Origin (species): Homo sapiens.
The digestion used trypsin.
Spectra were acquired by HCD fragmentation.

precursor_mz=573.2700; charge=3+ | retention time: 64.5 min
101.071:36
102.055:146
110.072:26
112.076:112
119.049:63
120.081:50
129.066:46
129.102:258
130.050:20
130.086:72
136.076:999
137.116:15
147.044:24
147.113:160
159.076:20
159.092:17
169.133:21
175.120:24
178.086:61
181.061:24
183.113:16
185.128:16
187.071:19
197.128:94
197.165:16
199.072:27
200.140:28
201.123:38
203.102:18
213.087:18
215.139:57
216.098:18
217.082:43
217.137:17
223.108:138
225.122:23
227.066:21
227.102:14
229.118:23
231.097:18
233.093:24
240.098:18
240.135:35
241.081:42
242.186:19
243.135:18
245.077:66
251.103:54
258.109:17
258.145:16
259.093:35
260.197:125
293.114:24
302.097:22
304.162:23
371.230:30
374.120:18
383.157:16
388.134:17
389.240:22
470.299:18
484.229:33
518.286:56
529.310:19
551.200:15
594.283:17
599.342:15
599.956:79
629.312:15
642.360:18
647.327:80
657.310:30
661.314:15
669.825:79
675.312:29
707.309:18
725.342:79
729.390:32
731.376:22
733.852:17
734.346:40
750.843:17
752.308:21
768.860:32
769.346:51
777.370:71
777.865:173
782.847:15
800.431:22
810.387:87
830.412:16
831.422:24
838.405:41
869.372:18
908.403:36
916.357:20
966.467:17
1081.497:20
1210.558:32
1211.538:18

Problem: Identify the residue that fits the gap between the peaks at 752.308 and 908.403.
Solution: The difference is 156.095, which corresponds to arginine (R), residue mass 156.101.

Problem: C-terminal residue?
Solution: Lysine (K).

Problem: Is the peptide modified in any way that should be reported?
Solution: Yes, it has deamidation on Q3.

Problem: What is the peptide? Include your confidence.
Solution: YSQ(deam)KEDRYEEEIK, secure

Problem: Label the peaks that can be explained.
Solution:
- 136.076: immonium Y
- 129.102: y1-H2O
- 777.865: y12^2+
- 147.113: y1
- 102.055: immonium E
- 223.108: a2
- 260.197: y2
- 810.387: y6
- 647.327: y5
- 725.342: y11-H2O^2+
- 669.825: y10^2+
- 130.086: y1-NH3
- 245.077: int. ED
- 215.139: int. EI-CO
- 518.286: y4
- 251.103: b2
- 769.346: y12-NH3^2+
- 217.082: int. SQ(deam)
- 241.081: int. EE-H2O
- 734.346: y11^2+
- 908.403: b7
- 259.093: int. EE
- 768.860: y12-H2O^2+
- 1210.558: y9
- 371.230: y3-H2O
- 199.072: int. SQ(deam)-H2O
- 233.093: b2-H2O
- 293.114: int. YE
- 225.122: int. EI-H2O
- 389.240: y3
- 227.066: int. ED-H2O
- 752.308: b6
- 1081.497: y8
- 242.186: y2-H2O
- 243.135: int. EI
- 231.097: int. EE-CO
- 388.134: int. EEE
- 258.145: int. Q(deam)K
- 629.312: y5-H2O
- 661.314: y10-NH3^2+
- 551.200: int. YEEE

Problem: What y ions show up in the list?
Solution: y1, y2, y3, y4, y5, y6, y8, y9, y10, y11 and y12.

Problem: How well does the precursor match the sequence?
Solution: m/z (calc) = 573.2687; error = +2.3 ppm.